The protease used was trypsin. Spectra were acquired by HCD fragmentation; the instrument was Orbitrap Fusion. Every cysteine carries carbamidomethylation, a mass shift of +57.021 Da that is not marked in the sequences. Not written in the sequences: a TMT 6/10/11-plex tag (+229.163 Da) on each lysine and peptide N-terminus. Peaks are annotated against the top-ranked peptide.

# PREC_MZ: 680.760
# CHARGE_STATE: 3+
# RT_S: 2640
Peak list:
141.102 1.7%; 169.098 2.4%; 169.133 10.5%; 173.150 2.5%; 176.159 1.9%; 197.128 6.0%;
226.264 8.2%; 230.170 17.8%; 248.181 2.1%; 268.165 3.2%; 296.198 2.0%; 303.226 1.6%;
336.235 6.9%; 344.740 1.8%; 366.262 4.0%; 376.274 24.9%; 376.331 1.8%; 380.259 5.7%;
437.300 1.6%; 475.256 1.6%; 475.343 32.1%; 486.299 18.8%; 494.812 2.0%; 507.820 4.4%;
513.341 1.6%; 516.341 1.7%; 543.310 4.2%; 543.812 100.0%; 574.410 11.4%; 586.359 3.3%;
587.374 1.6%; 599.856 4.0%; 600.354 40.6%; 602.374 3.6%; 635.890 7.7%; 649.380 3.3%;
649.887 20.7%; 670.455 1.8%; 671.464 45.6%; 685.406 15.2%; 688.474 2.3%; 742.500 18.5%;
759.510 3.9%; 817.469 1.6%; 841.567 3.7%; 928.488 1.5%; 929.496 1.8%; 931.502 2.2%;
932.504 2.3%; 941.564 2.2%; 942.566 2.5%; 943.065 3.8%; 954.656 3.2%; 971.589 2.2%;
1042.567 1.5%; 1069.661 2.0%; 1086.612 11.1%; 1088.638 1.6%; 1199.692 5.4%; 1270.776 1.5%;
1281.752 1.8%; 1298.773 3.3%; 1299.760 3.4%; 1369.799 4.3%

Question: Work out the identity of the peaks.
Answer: 376.274: y1 +K, 475.343: y2 +V, 574.410: y3 +V, 671.464: y4 +P, 336.235: y4^2+, 742.500: y5 +A, 841.567: y6 +V, 954.656: y7 +L, 1281.752: y10 +PDD, 688.474: b2 +TK, 344.740: b2^2+, 759.510: b3 +A, 380.259: b3^2+, 971.589: b5 +PD, 486.299: b5^2+, 1086.612: b6 +D, 543.812: b6^2+, 1199.692: b7 +L, 600.354: b7^2+, 1298.773: b8 +V, 649.887: b8^2+, 1369.799: b9 +A, 685.406: b9^2+, 303.226: a1, 1270.776: a8, 141.102: internal AP-CO, 169.098: internal AP, 169.133: internal PV-CO, 197.128: internal PV, 268.165: internal VAP, 296.198: internal PVV, 230.170: cleaved tag

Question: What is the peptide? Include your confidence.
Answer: TKAPDDLVAPVVK (confident)

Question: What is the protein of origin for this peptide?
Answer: U4/U6 small nuclear ribonucleoprotein Prp4 (PRPF4, O43172), residues 14 to 26.

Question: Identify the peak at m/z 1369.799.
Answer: At m/z 1369.799: b9, corresponding to the first 9 residues (TKAPDDLVA), charge 1+.

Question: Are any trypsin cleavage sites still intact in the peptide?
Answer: The peptide has 1, after K2.